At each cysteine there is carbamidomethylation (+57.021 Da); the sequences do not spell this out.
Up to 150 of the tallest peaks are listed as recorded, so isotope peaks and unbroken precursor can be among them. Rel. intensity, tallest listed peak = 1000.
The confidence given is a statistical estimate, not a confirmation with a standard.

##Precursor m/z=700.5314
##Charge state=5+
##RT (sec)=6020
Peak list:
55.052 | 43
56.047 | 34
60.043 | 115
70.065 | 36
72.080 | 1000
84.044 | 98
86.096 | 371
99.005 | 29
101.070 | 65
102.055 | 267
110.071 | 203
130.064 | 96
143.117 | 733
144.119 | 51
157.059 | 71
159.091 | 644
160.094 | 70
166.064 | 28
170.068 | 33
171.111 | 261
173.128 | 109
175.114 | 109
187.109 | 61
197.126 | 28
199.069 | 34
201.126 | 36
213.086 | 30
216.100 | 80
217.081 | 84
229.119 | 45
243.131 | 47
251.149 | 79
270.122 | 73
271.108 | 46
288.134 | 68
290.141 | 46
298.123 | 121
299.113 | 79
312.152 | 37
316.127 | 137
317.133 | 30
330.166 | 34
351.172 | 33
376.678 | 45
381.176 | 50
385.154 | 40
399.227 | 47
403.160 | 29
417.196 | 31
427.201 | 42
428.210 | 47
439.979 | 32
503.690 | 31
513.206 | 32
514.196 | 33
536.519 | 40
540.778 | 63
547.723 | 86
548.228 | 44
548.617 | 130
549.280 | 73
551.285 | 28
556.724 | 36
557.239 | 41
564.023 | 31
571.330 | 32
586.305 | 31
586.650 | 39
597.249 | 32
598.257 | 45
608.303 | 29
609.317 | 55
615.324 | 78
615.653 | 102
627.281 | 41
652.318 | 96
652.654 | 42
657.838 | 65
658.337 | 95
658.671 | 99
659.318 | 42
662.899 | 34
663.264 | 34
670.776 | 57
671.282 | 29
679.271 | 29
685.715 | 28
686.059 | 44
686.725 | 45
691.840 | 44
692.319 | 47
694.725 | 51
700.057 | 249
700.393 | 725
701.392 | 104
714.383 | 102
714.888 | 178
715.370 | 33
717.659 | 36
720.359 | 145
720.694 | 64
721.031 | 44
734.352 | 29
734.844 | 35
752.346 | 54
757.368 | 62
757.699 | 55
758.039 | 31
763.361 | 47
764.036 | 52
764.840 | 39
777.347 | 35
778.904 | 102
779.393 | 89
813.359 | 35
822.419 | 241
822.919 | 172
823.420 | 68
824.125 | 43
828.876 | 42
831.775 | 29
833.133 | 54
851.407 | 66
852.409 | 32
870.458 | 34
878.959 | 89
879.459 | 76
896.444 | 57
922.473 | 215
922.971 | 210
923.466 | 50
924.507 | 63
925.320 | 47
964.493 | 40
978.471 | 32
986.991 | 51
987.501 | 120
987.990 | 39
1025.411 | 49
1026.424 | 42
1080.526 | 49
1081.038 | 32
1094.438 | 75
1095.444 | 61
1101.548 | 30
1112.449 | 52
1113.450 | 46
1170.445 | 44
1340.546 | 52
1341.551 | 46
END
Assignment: AVQESHDEESVEWESLSELVNHIVSTHHDR (prob. 99%)
PTMs: none
Mass error: +3.5 ppm
Intensity explained: 63%
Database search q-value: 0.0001
Neutral mass: 3497.621 Da
Residues whose order the peaks leave open: A1-V2, Q3-E4, S5-E9, S25-H27, D29-R30
Assigned peaks: 290.141 y(2) +DR | 427.201 y(3) +H | 752.346 y(6) +STH | 376.678 y(6)^2+ | 851.407 y(7) +V | 964.493 y(8) +I | 1101.548 y(9) +H | 551.285 y(9)^2+ | 608.303 y(10)^2+ +N | 657.838 y(11)^2+ +V | 714.383 y(12)^2+ +L | 778.904 y(13)^2+ +E | 822.419 y(14)^2+ +S | 548.617 y(14)^3+ | 878.959 y(15)^2+ +L | 586.305 y(15)^3+ | 922.473 y(16)^2+ +S | 615.324 y(16)^3+ | 986.991 y(17)^2+ +E | 658.337 y(17)^3+ | 720.359 y(18)^3+ +W | 763.361 y(19)^3+ +E | 171.111 b(2) +AV | 428.210 b(4) +QE | 1025.411 b(9) | 513.206 b(9)^2+ | 1112.449 b(10) +S | 556.724 b(10)^2+ | 1340.546 b(12) +VE | 670.776 b(12)^2+ | 417.196 y(7)-18^2+ | 870.458 y(15)-17^2+ | 978.471 y(17)-17^2+ | 1094.438 b(10)-18 | 547.723 b(10)-18^2+ | 597.249 b(11)-18^2+ | 143.117 a(2) | 187.109 int. SV | 199.069 int. ES-18 | 217.081 int. ES | 229.119 int. VE | 243.131 int. EL | 251.149 int. HI | 288.134 int. EW-28 | 316.127 int. EW | 330.166 int. ESL | 403.160 int. WES | 60.043 imm. S | 72.080 imm. V | 84.044 imm. E-18 | 86.096 imm. L/I | 101.070 imm. Q | 102.055 imm. E | 110.071 imm. H | 159.091 imm. W | 144.119 a(2) 13C | 160.094 imm. W 13C | 317.133 int. EW 13C | 548.228 b(10)-18^2+ 13C | 615.653 y(16)^3+ 13C | 658.671 y(17)^3+ 13C | 671.282 b(12)^2+ 13C | 720.694 y(18)^3+ 13C | 721.031 y(18)^3+ 13C2 | 822.919 y(14)^2+ 13C | 823.420 y(14)^2+ 13C2 | 852.409 y(7) 13C | 879.459 y(15)^2+ 13C | 922.971 y(16)^2+ 13C | 923.466 y(16)^2+ 13C2 | 1095.444 b(10)-18 13C | 1113.450 b(10) 13C | 1341.551 b(12) 13C

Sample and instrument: The biological source of the sample is Haloferax mediterranei ATCC 33500. The sample: strain: R-4 (ATCC 33500); material: membrane fraction (detergent micelles); genotype: wild type; treatment: anaerobic with 50 mM nitrate (denitrifying); time: 6 days anaerobic incubation; medium: 20% salt water with 0.5% yeast extract; extract: Triton X-100 solubilised membrane proteins; method: reversed-phase peptide LC, positive ESI QTOF, Auto MS/MS. enzyme=trypsin. Which fragmentation method? CID.